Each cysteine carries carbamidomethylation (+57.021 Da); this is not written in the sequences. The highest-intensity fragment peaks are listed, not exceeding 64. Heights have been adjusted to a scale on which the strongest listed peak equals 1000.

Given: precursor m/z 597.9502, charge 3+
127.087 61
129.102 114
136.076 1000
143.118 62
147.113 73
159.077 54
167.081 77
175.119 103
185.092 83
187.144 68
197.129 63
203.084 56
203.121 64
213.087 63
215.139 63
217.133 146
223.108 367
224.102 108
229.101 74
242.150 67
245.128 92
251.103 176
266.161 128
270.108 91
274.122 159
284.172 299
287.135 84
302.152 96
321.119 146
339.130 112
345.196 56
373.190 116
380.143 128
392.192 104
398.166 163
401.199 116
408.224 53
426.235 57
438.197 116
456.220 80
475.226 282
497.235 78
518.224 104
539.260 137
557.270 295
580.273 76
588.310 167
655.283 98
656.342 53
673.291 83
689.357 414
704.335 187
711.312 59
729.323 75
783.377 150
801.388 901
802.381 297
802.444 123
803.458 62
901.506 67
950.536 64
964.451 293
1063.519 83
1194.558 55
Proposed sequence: DGPSVAAMVYPFTGDHK
Probability correct: 0.99
Formula: C80H118N20O25S; Calculated mass: 1790.8298 Da; Mass error: -0.6 ppm; Intensity explained: 62%; Backbone bonds with an ion: 10 of 16; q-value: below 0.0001; Order not shown by the fragments: D1-P3, S4-A7, G14-D15
Peak labels: {"136.076": "imm(Y)", "801.388": "y7", "284.172": "y2", "557.270": "y5", "964.451": "y8", "704.335": "y6", "274.122": "AAM internal", "783.377": "y7-H2O", "217.133": "PF-CO internal", "539.260": "y5-H2O", "266.161": "y2-H2O", "373.190": "VAAM internal", "438.197": "b5-H2O", "401.199": "y7²⁺", "129.102": "y1-H2O", "339.130": "b4-H2O", "392.192": "y7-H2O²⁺", "518.224": "PFTGD internal", "655.283": "PFTGDH internal", "302.152": "AMV internal", "245.128": "PF internal", "270.108": "b3", "1063.519": "y9", "185.092": "PS internal", "456.220": "y4", "167.081": "PS-H2O internal", "580.273": "b7-H2O", "729.323": "b8", "147.113": "y1", "242.150": "VAA internal", "711.312": "b8-H2O", "426.235": "PSVAA internal", "203.084": "AM internal", "1194.558": "y10", "159.077": "TG internal"}

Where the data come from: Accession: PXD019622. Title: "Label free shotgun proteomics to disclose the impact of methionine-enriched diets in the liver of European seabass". Sample from Dicentrarchus labrax. Experimental condition: material: liver; time: 85 days of feeding. Proteins were subjected to digestion with trypsin. Instrument: Q Exactive.